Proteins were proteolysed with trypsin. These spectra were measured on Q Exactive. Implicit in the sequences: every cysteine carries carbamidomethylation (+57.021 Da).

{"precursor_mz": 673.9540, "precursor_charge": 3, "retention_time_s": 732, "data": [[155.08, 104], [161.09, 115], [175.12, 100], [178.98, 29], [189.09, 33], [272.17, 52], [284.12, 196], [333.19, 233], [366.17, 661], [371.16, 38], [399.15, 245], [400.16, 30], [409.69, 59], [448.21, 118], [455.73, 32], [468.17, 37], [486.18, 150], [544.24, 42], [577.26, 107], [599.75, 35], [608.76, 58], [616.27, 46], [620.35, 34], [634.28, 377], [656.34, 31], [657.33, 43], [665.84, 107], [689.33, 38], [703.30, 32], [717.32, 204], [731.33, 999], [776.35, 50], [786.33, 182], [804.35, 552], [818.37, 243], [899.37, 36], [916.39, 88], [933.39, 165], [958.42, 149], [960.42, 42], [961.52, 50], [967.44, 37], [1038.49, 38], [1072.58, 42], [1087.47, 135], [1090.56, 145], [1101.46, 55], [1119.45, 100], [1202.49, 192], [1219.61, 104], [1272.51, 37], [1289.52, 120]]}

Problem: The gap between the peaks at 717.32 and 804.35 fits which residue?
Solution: The step is 87.03; serine (S) has residue mass 87.03 and matches it.

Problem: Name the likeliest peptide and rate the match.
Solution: TSGDRAESPGEDSPGEDSAR (99%)

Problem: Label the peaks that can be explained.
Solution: 731.33 (y7) | 366.17 (y7^2) | 804.35 (b8) | 634.28 (y6) | 399.15 (int PGED) | 818.37 (y8) | 333.19 (y3) | 717.32 (b7) | 284.12 (int PGE) | 1202.49 (b12) | 786.33 (b8-H2O) | 933.39 (y9) | 486.18 (int PGEDS) | 958.42 (b10) | 1087.47 (b11) | 1289.52 (b13) | 448.21 (y4) | 161.09 (a2) | 577.26 (y5) | 155.08 (int PG) | 1119.45 (y11) | 175.12 (y1) | 916.39 (y18^2) | 409.69 (y8^2) | 608.76 (y12^2) | 776.35 (a8) | 616.27 (y6-H2O) | 544.24 (b11^2) | 689.33 (a7) | 371.16 (int ESPG) | 1272.51 (b13-NH3) | 599.75 (y12-H2O^2) | 189.09 (b2)
Further peaks fit a co-eluting peptide: KEEGGNLGYKPR (2+), giving 272.17 (y2) | 620.35 (y5) | 961.52 (y9) | 1090.56 (y10) | 1219.61 (y11)